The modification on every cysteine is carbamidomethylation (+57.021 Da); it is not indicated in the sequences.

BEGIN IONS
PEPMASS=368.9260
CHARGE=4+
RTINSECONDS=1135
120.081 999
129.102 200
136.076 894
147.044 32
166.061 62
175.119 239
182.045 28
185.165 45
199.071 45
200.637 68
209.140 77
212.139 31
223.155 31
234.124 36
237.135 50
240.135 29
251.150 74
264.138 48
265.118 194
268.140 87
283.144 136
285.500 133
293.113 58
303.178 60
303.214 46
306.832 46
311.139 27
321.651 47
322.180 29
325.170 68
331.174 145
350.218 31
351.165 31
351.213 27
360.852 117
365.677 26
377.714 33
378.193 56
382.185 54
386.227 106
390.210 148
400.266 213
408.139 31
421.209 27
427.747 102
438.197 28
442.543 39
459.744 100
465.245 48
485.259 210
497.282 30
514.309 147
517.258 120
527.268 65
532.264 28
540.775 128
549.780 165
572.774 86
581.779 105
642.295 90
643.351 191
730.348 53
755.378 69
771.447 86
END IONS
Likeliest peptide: FYEDM[Oxidation]KENPKR [99%]
Molecular formula: C64H97N17O21S; Calculated monoisotopic mass: 1471.6766 Da; Error: -1.1 ppm; Matched intensity: 66%; Measured neutral mass: 1471.675 Da; Order not shown by the fragments: none
Annotated peaks:
- Imm-F, 120.08
- Imm-Y, 136.08
- y1, 175.12
- y3++, 200.64
- YE-CO internal, 265.12
- a2, 283.14
- YE internal, 293.11
- y2, 303.21
- y7+++, 306.83
- b2, 311.14
- y5++, 322.18
- y6-NH3++, 377.71
- y6++, 386.23
- y3, 400.27
- YED internal, 408.14
- y7-CH4SO++, 427.75
- y10+++, 442.54
- y7++, 459.74
- y8-CH4SO++, 485.26
- y4-NH3, 497.28
- y4, 514.31
- y8++, 517.26
- y9-CH4SO++, 549.78
- y9-H2O++, 572.77
- y9++, 581.78
- y5, 643.35
- y6, 771.45

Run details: Sample organism: Homo sapiens. Experimental condition: clinical group: histologically normal; time: fetal; material: gut; extract: basic reversed-phase peptide fractionation; method: basic reversed-phase fractionation, LTQ Orbitrap Elite; fraction: 13. These are HCD spectra.